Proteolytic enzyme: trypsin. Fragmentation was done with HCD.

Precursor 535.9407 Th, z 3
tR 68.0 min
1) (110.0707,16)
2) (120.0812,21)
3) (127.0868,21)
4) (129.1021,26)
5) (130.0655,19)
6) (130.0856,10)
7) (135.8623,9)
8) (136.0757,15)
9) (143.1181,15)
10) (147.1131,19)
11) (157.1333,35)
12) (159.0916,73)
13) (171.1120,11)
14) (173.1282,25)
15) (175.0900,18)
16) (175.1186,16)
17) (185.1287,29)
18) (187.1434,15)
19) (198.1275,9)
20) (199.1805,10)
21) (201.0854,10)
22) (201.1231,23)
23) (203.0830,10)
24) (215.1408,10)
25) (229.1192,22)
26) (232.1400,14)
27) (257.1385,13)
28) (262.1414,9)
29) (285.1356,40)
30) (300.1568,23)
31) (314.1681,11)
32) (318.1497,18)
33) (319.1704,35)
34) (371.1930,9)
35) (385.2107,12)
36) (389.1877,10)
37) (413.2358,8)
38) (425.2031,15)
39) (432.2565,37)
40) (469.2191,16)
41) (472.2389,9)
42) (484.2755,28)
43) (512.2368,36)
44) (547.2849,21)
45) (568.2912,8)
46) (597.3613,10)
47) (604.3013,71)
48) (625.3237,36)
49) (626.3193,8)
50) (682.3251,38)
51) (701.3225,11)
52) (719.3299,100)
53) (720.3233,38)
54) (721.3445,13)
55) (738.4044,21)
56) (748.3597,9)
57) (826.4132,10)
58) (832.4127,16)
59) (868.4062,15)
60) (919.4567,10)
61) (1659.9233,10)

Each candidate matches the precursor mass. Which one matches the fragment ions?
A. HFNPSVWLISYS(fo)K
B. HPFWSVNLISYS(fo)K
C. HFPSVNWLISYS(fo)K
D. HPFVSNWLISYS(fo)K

It's C: HFPSVNWLISYS(fo)K.

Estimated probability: 90%
Peak labels: 110.0707 Imm-H, 120.0812 Imm-F, 129.1021 y1-H2O, 130.0856 y1-NH3, 136.0757 Imm-Y, 147.1131 y1, 159.0916 Imm-W, 257.1385 a2, 262.1414 y2, 285.1356 b2, 425.2031 y3, 469.2191 b4, 512.2368 y4, 568.2912 b5, 604.3013 y10-NH3²⁺, 625.3237 y5, 682.3251 b6, 721.3445 b12-H2O²⁺, 738.4044 y6, 868.4062 b7